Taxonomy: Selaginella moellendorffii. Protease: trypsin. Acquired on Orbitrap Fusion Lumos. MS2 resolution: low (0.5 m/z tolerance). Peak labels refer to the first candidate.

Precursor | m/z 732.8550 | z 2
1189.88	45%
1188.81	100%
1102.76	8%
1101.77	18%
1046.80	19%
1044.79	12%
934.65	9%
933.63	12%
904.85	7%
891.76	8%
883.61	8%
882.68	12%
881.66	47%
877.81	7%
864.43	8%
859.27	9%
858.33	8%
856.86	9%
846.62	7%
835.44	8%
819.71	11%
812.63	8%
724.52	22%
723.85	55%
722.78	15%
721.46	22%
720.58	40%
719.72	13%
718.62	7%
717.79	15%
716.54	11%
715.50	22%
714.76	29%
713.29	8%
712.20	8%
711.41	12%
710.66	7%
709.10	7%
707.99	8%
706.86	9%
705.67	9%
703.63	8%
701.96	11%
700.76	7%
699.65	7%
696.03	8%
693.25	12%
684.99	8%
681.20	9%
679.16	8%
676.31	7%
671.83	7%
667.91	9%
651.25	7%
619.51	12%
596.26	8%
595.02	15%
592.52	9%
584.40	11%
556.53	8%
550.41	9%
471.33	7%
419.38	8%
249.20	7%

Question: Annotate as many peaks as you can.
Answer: 419.38 is y4; 556.53 is a5; 584.40 is b5; 595.02 is y11++; 619.51 is y6; 723.85 is prec-H2O++; 846.62 is b7; 881.66 is y8; 882.68 is y8 13C; 1044.79 is y9; 1046.80 is b9; 1101.77 is y10; 1102.76 is y10 13C; 1188.81 is y11; 1189.88 is y11 13C

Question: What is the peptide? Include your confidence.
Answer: YISGYFDTVTGNK, probability 99%